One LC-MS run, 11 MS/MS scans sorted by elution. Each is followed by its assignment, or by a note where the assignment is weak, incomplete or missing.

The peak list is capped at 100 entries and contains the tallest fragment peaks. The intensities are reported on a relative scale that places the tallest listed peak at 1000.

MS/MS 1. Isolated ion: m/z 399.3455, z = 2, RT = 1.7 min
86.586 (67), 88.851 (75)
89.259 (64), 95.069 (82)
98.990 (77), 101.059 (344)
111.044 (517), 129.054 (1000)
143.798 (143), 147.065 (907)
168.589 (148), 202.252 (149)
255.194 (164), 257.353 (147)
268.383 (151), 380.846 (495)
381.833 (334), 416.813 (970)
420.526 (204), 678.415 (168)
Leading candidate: no confident match

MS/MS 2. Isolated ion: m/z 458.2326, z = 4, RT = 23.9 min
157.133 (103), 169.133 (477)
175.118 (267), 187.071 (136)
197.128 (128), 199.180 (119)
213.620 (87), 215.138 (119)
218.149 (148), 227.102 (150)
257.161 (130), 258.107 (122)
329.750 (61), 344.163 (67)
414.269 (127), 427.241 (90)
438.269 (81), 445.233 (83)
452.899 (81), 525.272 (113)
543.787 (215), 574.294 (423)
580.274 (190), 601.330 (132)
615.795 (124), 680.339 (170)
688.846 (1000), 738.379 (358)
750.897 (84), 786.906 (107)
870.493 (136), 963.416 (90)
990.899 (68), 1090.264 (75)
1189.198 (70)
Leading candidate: AGEPVGGMNFHRYPVAK (0.90)
Theoretical neutral mass: 1828.9043 Da
Mass error: -1.6 ppm
Peak labels: [(218.149, "y2"), (414.269, "y4"), (870.493, "y7"), (688.846, "y12^2"), (738.379, "y13^2"), (786.906, "y14^2"), (258.107, "b3")]

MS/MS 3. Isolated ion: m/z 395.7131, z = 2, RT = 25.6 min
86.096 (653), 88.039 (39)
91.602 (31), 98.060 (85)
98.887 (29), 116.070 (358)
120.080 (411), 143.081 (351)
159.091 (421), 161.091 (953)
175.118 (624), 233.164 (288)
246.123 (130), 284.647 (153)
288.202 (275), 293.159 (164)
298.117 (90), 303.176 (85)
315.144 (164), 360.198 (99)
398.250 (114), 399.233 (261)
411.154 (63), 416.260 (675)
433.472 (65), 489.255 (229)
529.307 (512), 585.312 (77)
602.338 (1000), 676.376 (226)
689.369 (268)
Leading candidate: not identified

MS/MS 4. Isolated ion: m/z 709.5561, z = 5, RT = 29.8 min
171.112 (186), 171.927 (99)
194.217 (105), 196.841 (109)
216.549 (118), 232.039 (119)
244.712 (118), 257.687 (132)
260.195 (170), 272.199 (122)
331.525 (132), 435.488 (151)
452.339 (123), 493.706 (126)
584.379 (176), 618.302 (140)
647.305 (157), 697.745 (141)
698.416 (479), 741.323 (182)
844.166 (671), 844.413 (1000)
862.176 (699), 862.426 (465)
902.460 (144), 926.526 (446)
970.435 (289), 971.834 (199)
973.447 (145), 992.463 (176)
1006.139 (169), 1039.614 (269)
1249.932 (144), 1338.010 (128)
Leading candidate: not identified

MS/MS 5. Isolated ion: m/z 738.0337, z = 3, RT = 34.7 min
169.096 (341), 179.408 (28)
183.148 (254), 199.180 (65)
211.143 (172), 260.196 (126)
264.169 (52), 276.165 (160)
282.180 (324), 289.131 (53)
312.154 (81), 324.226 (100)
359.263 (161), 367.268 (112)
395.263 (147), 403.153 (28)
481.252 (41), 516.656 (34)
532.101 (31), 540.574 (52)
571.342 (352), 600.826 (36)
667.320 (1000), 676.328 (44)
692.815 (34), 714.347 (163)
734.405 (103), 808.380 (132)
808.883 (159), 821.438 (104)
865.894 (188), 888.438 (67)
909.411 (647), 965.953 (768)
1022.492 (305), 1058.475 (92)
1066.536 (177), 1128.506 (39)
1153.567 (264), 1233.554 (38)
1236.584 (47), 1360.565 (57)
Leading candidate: unassigned

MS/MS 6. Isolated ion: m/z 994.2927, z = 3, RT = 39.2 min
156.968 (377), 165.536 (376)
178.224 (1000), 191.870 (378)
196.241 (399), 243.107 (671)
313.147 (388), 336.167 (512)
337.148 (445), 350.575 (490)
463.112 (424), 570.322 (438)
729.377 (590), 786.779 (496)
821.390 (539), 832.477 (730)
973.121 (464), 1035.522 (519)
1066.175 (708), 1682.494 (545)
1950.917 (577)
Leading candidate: no reliable match

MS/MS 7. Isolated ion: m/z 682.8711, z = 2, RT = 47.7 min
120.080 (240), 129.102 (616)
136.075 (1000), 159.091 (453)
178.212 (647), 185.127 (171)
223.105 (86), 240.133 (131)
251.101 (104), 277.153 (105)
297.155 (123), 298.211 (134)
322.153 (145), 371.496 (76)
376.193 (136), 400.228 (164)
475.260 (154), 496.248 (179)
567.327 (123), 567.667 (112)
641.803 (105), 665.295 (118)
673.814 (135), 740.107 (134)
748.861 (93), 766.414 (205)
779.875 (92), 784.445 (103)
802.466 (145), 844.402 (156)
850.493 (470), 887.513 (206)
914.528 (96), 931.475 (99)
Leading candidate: no confident match

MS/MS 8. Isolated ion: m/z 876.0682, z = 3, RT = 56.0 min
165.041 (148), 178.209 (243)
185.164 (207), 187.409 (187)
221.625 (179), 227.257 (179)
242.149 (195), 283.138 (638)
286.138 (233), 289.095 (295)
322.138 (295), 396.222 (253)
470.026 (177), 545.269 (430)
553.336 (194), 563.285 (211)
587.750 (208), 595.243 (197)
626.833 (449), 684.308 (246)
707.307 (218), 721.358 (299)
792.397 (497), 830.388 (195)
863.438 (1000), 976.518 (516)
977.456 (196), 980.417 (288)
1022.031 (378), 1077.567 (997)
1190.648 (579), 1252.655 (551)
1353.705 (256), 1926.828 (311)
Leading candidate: unassigned

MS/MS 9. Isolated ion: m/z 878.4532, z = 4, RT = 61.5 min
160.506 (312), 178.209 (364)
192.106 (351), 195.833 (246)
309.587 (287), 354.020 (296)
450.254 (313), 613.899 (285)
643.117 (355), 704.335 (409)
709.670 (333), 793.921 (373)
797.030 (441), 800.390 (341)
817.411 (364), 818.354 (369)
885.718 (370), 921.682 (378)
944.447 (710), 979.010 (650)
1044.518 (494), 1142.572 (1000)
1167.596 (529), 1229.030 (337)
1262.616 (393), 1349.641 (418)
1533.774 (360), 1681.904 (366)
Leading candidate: unidentified

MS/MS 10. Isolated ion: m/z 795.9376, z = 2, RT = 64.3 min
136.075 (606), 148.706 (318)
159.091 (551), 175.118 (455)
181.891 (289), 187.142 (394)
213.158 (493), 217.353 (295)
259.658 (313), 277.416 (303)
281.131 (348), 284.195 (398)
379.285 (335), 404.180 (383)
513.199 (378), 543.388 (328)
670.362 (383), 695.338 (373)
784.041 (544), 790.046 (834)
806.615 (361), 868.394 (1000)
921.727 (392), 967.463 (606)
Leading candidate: VLAINLVGTFDC(cam)IR (0.90)
Theoretical neutral mass: 1589.8599 Da
Mass error: +0.4 ppm
Peak labels: [(175.118, "y1"), (868.394, "y7"), (967.463, "y8"), (213.158, "b2"), (284.195, "b3")]

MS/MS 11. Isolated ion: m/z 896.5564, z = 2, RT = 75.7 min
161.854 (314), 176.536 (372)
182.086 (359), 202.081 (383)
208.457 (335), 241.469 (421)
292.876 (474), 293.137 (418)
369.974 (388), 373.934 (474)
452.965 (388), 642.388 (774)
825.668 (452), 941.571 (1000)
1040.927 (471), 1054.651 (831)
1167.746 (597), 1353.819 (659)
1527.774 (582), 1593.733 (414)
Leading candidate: ALVGVGQLISVLPVGLTR (0.60)
Peak labels: [(642.388, "y6"), (941.571, "y9"), (1054.651, "y10"), (1167.746, "y11")]

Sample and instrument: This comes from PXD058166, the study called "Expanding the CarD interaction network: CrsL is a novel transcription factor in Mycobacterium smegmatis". The sample comes from Mycolicibacterium smegmatis. Recorded for this sample: material: cells; genotype: ApeB-FLAG; treatment: anhydrotetracycline induction; dose: 10 ng/mL anhydrotetracycline; time: stationary phase (24 h); medium: Middlebrook 7H9 with 0.2% glycerol and 0.05% Tween 80; extract: anti-FLAG immunoprecipitation eluate. Peptides were produced with trypsin as the protease. MS instrument: Orbitrap Fusion Lumos | fragmentation: HCD.